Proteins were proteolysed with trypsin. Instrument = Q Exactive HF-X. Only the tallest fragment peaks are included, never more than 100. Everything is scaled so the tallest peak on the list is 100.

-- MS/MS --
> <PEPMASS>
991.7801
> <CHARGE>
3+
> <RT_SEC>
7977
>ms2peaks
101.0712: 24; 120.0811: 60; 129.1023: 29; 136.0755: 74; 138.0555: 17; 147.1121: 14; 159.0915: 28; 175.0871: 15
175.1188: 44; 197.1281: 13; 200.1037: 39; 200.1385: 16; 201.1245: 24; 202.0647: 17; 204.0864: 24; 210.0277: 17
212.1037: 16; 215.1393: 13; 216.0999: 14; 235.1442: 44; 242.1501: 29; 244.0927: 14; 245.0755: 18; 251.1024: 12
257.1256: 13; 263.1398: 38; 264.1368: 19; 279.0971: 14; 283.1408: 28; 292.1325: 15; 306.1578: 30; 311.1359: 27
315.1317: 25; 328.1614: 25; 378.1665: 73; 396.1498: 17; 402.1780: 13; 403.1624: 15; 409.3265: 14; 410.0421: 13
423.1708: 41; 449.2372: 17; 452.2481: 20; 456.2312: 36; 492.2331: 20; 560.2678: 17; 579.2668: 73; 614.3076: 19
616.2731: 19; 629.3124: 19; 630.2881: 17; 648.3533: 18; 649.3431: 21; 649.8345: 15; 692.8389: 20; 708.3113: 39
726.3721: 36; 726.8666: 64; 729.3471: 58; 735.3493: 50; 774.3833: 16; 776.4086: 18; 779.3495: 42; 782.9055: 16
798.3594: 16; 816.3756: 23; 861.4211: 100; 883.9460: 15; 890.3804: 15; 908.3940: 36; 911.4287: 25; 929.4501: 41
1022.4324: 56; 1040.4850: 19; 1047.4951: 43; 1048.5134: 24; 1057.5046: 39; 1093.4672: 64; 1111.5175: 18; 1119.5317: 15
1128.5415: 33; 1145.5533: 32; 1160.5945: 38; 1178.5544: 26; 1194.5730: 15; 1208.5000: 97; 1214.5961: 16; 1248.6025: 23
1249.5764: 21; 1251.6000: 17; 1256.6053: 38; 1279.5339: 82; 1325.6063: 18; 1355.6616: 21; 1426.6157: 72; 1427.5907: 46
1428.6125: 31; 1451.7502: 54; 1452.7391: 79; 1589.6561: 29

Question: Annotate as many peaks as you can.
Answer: 175.12 = y1+, 306.16 = y2+, 492.23 = y3+, 579.27 = y4+, 708.31 = y5+, 779.35 = y6+, 908.39 = y7+, 1022.43 = y8+, 1093.47 = y9+, 1208.50 = y10+, 1279.53 = y11+, 1426.62 = y12+, 1589.66 = y13+, 614.31 = b5+, 729.35 = b6+, 816.38 = b7+, 929.45 = b8+, 1057.50 = b9+, 1128.54 = b10+, 1256.61 = b11+, 692.84 = b12++, 774.38 = b13++, 890.38 = y7-H2O+, 120.08 = b2-H2O++, 798.36 = b7-H2O+, 911.43 = b8-H2O+, 456.23 = b8-H2O++, 1040.49 = b9-NH3+, 1111.52 = b10-NH3+, 1325.61 = b23-H2O++, 200.10 = internal-QA, 201.12 = internal-SL, 242.15 = internal-LQ, 244.09 = internal-QD, 245.08 = internal-ED, 257.13 = internal-QQ, 283.14 = internal-YF-CO, 311.14 = internal-YF, 315.13 = internal-ANE, 328.16 = internal-QAQ, 403.16 = internal-ESW, 101.07 = imm. Q, 136.08 = imm. Y, 159.09 = imm. W

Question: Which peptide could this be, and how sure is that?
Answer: KQDLEDSLQAQQYFADANEAESWMR - 99%